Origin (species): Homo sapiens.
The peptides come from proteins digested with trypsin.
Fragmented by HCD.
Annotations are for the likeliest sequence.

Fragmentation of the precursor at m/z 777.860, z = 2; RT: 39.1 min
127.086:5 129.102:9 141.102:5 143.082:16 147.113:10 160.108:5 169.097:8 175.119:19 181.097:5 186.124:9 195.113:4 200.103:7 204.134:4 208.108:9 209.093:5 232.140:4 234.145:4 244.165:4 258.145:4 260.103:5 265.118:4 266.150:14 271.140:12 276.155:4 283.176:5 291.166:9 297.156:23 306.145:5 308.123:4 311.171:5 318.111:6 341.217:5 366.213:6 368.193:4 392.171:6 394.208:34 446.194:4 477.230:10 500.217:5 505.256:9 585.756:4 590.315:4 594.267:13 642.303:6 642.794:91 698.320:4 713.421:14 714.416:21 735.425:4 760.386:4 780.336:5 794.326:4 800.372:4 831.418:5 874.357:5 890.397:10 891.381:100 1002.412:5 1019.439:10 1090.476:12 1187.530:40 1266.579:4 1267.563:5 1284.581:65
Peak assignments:
y1 175.119
y2 232.140
y3 392.171
y4 505.256
y6 794.326
y7 891.381
y7++ 446.194
y8 1019.439
y9 1090.476
y10 1187.530
y10++ 594.267
y11 1284.581
y11++ 642.794
b2 143.082
b3 271.140
b4 368.193
y7-NH3 874.357
y8-NH3 1002.412
y10-NH3++ 585.756
y11-NH3 1267.563
internal PA-CO 141.102
internal PA 169.097
internal PP 195.113
internal AQ 200.103
internal PPA 266.150
internal AQP 297.156
internal AQPP 394.208
internal PC[Carbamidomethyl]Q[Deamidated]L 500.217
Peptide candidates:
1. AAQPPAQPC[Carbamidomethyl]Q[Deamidated]LC[Carbamidomethyl]GR, 0.99
Elemental formula: C63H103N21O21S2 | Calculated mass: 1553.7079 Da | Intensity explained: 70% | Backbone bonds with an ion: 11 of 13 | Source protein: Zinc finger protein 428 (ZNF428, Q96B54) | Taxon: Homo sapiens | Precursor neutral mass: 1553.705 Da | Residues whose order the peaks leave open: C9-Q10